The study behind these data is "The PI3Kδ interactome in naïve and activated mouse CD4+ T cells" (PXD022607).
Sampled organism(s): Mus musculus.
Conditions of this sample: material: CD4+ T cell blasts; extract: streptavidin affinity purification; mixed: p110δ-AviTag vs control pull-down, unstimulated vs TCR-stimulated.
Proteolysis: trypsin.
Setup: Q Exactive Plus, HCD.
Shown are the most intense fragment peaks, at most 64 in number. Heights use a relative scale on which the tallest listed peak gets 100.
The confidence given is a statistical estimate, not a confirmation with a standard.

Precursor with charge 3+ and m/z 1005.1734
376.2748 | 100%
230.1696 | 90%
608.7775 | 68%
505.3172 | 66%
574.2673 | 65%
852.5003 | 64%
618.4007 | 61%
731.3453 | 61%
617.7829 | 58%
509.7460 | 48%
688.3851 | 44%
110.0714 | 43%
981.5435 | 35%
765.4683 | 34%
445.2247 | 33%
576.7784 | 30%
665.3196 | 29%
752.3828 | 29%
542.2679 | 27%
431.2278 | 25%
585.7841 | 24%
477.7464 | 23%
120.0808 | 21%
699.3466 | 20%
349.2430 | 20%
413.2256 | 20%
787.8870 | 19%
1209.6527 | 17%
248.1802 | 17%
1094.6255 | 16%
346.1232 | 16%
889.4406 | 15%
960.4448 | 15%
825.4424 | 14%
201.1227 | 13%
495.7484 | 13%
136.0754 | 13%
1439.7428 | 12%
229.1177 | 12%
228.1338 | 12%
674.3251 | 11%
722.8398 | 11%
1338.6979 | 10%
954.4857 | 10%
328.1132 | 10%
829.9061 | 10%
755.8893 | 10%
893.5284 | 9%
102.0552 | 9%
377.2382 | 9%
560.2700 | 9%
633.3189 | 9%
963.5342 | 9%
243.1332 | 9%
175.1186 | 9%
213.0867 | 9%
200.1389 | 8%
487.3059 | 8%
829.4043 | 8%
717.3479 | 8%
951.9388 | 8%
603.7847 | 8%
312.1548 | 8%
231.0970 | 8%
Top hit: [TMT6plex]-FM[Oxidation]LDHEESLNLTEDLESFLEK[TMT6plex], probability 99%
Matched intensity: 81% | Cleavages seen: 18 of 20 | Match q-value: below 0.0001 | Protein's organism: Mus musculus | Observed mass: 3012.498 Da | Residues the ladder does not order: M2-D4
Peak assignments: 102.06 -> immonium E, 110.07 -> immonium H, 120.08 -> immonium F, 200.14 -> internal-LN-28, 201.12 -> internal-SL, 213.09 -> internal-TE-18, 228.13 -> internal-LN, 229.12 -> internal-LD, 230.17 -> whole tag, 231.10 -> internal-TE, 243.13 -> internal-LE, 328.11 -> internal-EES-18, 346.12 -> internal-EES, 349.24 -> a(1), 376.27 -> y(1), 377.24 -> b(1), 445.22 -> b(5)(2+), 487.31 -> y(2)-18, 505.32 -> y(2), 509.75 -> b(6)(2+), 574.27 -> b(7)(2+), 608.78 -> b(8)-18(2+), 617.78 -> b(8)(2+), 618.40 -> y(3), 665.32 -> b(9)-18(2+), 674.33 -> b(9)(2+), 688.39 -> b(4)-64, 731.35 -> b(10)(2+), 752.38 -> b(4), 765.47 -> y(4), 787.89 -> b(11)(2+), 825.44 -> b(5)-64, 829.40 -> b(12)-18(2+), 829.91 -> b(12)-17(2+), 852.50 -> y(5), 889.44 -> b(5), 951.94 -> b(14)-17(2+), 954.49 -> b(6)-64, 960.44 -> b(14)(2+), 963.53 -> y(6)-18, 981.54 -> y(6), 1094.63 -> y(7), 1209.65 -> y(8), 1338.70 -> y(9), 1439.74 -> y(10)